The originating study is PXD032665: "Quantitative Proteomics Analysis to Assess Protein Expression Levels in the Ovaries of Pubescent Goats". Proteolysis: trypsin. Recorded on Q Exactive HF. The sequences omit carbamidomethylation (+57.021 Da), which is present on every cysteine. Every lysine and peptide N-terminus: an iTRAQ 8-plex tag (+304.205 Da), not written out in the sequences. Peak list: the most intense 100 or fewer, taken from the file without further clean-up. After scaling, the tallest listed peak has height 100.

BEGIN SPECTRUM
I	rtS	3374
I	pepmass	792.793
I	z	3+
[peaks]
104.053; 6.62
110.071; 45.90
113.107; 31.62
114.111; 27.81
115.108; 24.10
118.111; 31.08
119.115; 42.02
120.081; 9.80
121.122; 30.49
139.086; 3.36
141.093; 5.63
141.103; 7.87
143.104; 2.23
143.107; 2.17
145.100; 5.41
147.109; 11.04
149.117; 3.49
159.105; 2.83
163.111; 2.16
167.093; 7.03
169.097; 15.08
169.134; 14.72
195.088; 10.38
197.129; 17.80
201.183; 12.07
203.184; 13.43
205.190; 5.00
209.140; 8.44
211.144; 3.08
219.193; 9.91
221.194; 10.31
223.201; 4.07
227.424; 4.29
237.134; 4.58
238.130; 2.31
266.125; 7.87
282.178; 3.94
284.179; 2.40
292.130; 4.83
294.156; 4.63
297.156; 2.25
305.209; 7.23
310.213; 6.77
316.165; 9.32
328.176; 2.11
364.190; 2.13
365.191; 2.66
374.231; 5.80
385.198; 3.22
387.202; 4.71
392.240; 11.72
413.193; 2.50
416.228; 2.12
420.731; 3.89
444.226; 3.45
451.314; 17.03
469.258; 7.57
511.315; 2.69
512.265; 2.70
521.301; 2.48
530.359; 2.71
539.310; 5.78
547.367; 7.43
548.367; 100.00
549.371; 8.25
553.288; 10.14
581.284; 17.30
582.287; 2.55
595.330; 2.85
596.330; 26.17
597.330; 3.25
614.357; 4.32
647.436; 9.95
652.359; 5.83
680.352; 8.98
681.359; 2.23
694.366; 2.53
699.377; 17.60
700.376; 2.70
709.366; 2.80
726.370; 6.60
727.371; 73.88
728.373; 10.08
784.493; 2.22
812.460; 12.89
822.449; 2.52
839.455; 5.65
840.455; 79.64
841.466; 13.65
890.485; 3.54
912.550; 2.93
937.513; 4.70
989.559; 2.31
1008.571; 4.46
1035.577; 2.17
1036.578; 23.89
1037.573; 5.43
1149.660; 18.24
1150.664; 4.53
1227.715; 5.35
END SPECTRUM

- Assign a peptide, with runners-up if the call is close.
  SFGMIPVLPAFAGHVPK
Confidence: firm

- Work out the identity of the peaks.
  - y2, 548.367
- b5, 840.455
- b4, 727.371
- immonium H, 110.071
- tag reporter, 119.115
- tag reporter, 113.107
- tag reporter, 118.111
- tag reporter, 121.122
- tag reporter, 114.111
- b3, 596.330
- tag reporter, 115.108
- b7, 1036.578
- b8, 1149.660
- internal PV, 197.129
- a4, 699.377
- y1, 451.314
- internal PA, 169.097
- internal PV-CO, 169.134
- a5, 812.460
- b1, 392.240
- internal GH, 195.088
- b4 isotope, 728.373
- y3, 647.436
- internal PAF, 316.165
- internal HV-CO, 209.140
- y2 isotope, 549.371
- internal AGH, 266.125
- internal PA-CO, 141.103
- whole tag, 305.209
- internal GH-CO, 167.093
- immonium M, 104.053
- b2, 539.310
- b7 isotope, 1037.573
- y9, 1227.715
- internal PAFA, 387.202
- b6, 937.513
- internal GHV, 294.156
- internal HV, 237.134
- b8 isotope, 1150.664
- y9++, 614.357
- internal LPA, 282.178
- b3 isotope, 597.330
- internal IP, 211.144
- y6, 912.550
- b4-H2O, 709.366
- y2-H2O, 530.359
- a4 isotope, 700.376
- a2, 511.315
- internal AGHV, 365.191
- b5-H2O, 822.449
- internal FAGH, 413.193
- b2-H2O, 521.301
- y4, 784.493

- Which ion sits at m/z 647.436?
  At m/z 647.436 the ion is y3, which denotes the last 3 residues (VPK), charge 1+.